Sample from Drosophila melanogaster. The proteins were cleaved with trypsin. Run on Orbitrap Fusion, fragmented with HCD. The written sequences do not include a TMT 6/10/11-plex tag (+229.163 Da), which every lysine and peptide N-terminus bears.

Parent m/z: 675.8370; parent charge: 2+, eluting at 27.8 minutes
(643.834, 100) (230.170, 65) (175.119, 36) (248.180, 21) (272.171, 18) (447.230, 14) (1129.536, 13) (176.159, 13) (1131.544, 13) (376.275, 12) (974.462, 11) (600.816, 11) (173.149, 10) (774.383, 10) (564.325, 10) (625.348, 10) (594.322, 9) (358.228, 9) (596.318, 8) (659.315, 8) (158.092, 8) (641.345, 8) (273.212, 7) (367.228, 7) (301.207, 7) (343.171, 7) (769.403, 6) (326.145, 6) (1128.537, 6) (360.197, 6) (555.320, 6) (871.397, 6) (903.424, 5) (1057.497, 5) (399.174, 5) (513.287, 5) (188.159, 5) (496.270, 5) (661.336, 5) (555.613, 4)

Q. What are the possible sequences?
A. M[+15.9949]AEGAQGTGQR
Reliability: confident

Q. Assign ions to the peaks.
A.
158.092: y(1)-NH3
175.119: y(1)
230.170: cleaved tag
343.171: y(3)-NH3
360.197: y(3)
513.287: b(3)-CH4SO
641.345: b(5)-CH4SO
643.834: parent-CH4SO^2
769.403: b(6)-CH4SO
774.383: y(8)
903.424: y(9)
974.462: y(10)

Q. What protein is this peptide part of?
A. ER membrane protein complex subunit 4 (EMC4, Q9VNQ3), residues 105 to 115.

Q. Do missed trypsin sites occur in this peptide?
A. The peptide contains none.